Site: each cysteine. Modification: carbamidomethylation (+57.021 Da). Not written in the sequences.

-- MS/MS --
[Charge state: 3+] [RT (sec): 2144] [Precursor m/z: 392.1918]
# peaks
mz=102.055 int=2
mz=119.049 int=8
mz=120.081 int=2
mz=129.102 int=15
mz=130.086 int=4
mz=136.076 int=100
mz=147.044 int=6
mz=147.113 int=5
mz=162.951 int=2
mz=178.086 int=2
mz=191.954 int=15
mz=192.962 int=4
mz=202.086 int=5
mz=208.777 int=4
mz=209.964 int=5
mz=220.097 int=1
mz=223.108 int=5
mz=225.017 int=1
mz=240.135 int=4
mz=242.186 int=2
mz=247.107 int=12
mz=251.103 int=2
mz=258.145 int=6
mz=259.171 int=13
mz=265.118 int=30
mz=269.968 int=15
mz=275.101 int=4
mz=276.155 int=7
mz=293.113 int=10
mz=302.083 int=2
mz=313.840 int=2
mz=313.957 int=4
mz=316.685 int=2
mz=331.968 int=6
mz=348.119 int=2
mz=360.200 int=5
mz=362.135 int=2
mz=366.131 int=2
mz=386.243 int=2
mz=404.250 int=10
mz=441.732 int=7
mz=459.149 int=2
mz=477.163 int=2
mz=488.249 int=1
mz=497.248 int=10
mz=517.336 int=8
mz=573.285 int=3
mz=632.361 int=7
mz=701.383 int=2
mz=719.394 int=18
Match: YEYSDLKEK - 99%
PTMs: none | Elemental formula: C53H79N11O19 | Calculated monoisotopic mass: 1173.5554 Da | Precursor mass error: -1.5 ppm | Intensity explained: 72% | Cleavages seen: 7 of 8 | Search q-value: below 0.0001 | Observed mass: 1173.554 Da | Residues whose order the peaks leave open: Y1-E2
Marked peaks: {"y1 +K": 147.113, "y2 +E": 276.155, "y3 +K": 404.250, "y4 +L": 517.336, "y4(2+)": 259.171, "y5 +D": 632.361, "y5(2+)": 316.685, "y6 +S": 719.394, "y6(2+)": 360.200, "y7(2+) +Y": 441.732, "b2 +YE": 293.113, "y1-18": 129.102, "y1-17": 130.086, "y2-18": 258.145, "y3-18": 386.243, "y6-18": 701.383, "y8-18(2+)": 497.248, "b2-18": 275.101, "a2": 265.118, "int YS-28": 223.108, "int LK": 242.186, "int YS": 251.103, "int YSD-18": 348.119, "int YSD": 366.131, "immonium E": 102.055, "immonium Y": 136.076}

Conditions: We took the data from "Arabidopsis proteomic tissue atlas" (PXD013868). The sample derives from Arabidopsis thaliana. Tissues homogenized, trypsin digested; full proteome fractionated by hydrophilic strong anion exchange (24 fractions), phosphopeptides IMAC-enriched and basic RP fractionated; native SEC (Superose 6, 80 fractions); DDA on Q Exactive HF. The sample: strain: Columbia-0; genotype: wild type. The digest was prepared with trypsin. Fragment spectra were generated by HCD and measured on Q Exactive HF.